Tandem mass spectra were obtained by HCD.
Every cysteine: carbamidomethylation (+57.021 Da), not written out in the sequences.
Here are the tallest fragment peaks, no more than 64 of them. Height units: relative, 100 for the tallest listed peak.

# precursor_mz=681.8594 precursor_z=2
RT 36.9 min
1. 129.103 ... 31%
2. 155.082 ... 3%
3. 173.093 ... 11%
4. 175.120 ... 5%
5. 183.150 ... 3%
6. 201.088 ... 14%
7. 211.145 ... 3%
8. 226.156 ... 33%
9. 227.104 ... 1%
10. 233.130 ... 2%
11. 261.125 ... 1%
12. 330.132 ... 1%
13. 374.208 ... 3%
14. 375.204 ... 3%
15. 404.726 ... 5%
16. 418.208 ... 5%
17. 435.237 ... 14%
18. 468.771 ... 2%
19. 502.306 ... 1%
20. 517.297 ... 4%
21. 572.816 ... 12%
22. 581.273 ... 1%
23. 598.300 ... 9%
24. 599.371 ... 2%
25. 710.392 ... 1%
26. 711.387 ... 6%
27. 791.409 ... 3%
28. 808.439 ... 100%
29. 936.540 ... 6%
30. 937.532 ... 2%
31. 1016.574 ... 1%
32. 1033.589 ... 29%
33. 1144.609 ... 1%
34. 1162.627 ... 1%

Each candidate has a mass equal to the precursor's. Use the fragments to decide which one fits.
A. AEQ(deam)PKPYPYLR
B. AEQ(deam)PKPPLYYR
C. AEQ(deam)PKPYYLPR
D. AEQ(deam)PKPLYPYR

Choose D, AEQ(deam)PKPLYPYR. Ion matches (b and y): 11 for A, 11 for B, 11 for C and 13 for D.

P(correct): 99%
Labelled peaks:
173.09  a2
175.12  y1
183.15  PL-CO internal
201.09  b2
211.15  PL internal
226.16  PK internal
227.10  Q(deam)P internal
233.13  YP-CO internal
261.13  YP internal
330.13  b3
374.21  b7-H2O 2+
404.73  y6 2+
418.21  y3-NH3
435.24  y3
468.77  y7 2+
502.31  KPLY internal
517.30  y8 2+
581.27  y4-NH3
598.30  y4
711.39  y5
791.41  y6-NH3
808.44  y6
936.54  y7
1033.59  y8
1162.63  y9